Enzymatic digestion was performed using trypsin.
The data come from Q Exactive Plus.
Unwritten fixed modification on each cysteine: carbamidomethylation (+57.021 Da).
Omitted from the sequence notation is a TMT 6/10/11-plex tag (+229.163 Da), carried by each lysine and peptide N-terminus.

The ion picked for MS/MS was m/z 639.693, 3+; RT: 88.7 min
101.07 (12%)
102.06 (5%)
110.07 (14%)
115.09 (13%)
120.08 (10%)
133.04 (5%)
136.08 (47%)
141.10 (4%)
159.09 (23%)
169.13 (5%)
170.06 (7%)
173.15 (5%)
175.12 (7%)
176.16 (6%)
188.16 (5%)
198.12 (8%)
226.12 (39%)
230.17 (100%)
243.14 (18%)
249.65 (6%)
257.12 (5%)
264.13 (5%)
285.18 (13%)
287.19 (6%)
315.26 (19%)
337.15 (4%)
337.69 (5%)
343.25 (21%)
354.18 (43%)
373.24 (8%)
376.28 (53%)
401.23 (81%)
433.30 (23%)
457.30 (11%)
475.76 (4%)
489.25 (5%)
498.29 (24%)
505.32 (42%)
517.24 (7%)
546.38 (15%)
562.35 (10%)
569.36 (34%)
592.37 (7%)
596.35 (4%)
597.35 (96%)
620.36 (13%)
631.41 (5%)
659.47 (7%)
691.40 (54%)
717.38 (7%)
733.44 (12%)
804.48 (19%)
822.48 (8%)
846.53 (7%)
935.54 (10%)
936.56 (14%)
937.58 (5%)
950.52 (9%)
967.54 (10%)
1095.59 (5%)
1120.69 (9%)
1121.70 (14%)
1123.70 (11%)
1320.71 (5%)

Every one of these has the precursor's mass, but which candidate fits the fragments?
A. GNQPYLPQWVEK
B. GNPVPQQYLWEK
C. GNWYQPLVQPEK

B - GNPVPQQYLWEK.

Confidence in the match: 0.99
Fragment ions: 376.28 (y1) | 505.32 (y2) | 691.40 (y3) | 804.48 (y4) | 967.54 (y5) | 1320.71 (y8) | 287.19 (b1) | 401.23 (b2) | 498.29 (b3) | 597.35 (b4) | 950.52 (b7) | 337.69 (y3-NH3++) | 475.76 (y5-NH3++) | 373.24 (a2) | 569.36 (a4) | 198.12 (int(PQ-CO)) | 226.12 (int(PQ)) | 257.12 (int(QQ)) | 354.18 (int(PQQ)) | 517.24 (int(PQQY)) | 101.07 (immonium Q) | 102.06 (immonium E) | 136.08 (immonium Y) | 159.09 (immonium W) | 230.17 (cleaved tag)